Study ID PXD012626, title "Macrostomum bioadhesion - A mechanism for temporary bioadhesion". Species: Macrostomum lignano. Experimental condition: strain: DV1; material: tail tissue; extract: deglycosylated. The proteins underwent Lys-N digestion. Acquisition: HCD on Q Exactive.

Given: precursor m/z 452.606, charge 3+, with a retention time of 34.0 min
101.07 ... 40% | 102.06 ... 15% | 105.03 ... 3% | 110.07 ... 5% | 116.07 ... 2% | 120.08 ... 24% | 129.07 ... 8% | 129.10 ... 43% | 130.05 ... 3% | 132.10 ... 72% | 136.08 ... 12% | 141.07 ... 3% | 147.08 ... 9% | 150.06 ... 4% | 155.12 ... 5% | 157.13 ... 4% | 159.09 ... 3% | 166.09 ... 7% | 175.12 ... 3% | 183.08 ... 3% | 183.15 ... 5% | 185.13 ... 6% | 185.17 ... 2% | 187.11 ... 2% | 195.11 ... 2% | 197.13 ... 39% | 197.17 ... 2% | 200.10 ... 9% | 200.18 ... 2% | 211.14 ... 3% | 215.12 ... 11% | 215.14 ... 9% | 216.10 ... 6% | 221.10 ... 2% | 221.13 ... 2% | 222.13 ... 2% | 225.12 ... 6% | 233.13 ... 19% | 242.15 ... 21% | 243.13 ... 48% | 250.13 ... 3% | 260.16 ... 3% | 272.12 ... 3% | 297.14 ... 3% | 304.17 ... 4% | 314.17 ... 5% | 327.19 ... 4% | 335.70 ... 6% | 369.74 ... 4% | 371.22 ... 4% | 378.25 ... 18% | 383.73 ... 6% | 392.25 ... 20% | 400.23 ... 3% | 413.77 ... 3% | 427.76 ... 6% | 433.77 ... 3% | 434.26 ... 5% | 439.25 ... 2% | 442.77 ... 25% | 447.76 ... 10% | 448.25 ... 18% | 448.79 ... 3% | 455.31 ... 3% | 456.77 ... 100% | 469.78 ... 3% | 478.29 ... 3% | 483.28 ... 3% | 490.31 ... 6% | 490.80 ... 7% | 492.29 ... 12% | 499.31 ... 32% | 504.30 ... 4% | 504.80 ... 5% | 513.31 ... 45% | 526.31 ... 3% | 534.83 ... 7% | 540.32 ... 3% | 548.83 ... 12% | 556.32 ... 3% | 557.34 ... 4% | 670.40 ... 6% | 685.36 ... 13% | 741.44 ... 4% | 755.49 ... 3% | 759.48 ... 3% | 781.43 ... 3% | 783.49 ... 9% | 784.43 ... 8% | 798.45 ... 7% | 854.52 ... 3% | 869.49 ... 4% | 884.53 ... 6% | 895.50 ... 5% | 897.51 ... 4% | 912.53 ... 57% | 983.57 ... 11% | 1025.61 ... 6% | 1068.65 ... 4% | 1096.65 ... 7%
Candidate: KVARSQLEIAQL (prob. 0.99)
Modified residues: none
Matched intensity: 55%
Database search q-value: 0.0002
Measured neutral mass: 1354.796 Da
Assigned peaks: 101.07 = Imm-Q, 102.06 = Imm-E, 132.10 = y1, 157.13 = IA-CO internal, 185.13 = IA internal, 200.10 = AQ internal, 200.18 = a2, 211.14 = b2-NH3, 216.10 = SQ internal, 242.15 = y2-H2O, 243.13 = y2-NH3, 260.16 = y2, 314.17 = y3-NH3, 327.19 = b6-NH3 2+, 335.70 = b6 2+, 383.73 = b7-NH3 2+, 392.25 = b7 2+, 447.76 = b8-H2O 2+, 448.25 = b8-NH3 2+, 455.31 = b4, 456.77 = b8 2+, 504.30 = b9-H2O 2+, 504.80 = b9-NH3 2+, 513.31 = b9 2+, 540.32 = b10-NH3 2+, 548.83 = b10 2+, 670.40 = b6, 755.49 = a7, 783.49 = b7, 884.53 = a8, 895.50 = b8-NH3, 912.53 = b8, 1025.61 = b9, 1068.65 = a10, 1096.65 = b10